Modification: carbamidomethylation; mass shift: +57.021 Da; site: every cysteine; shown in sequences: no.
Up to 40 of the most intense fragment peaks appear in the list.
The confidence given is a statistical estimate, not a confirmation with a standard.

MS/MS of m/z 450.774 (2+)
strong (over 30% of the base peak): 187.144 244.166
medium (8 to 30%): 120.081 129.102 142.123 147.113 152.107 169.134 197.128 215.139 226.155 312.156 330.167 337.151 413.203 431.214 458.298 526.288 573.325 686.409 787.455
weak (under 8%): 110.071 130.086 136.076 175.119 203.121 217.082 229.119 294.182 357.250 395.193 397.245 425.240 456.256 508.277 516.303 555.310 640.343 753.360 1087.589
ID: LTLDTIPK
Match confidence: 0.99
Modifications: none
Chemical formula: C41H73N9O13
Theoretical neutral mass: 899.5328 Da
Share of listed intensity explained: 74%
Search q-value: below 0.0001
Precursor neutral mass: 899.533 Da
Fragment matches: 129.102: y1-H2O, 130.086: y1-NH3, 147.113: y1, 187.144: a2, 197.128: b2-H2O, 215.139: b2, 217.082: int(DT), 226.155: y2-H2O, 229.119: int(LD), 244.166: y2, 312.156: int(TLD-H2O), 330.167: int(TLD), 357.250: y3, 425.240: b4-H2O, 431.214: int(TLDT), 458.298: y4, 526.288: b5-H2O, 555.310: y5-H2O, 573.325: y5, 686.409: y6, 787.455: y7

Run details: Sample conditions: organism: Cuerna striata; material: spermatostyles (pooled from several males); extract: SDS-PAGE gel slice, in-gel tryptic digest; fraction: gel slice 2. The protein sample was treated with trypsin for digestion. Instrument used: Orbitrap Fusion Lumos.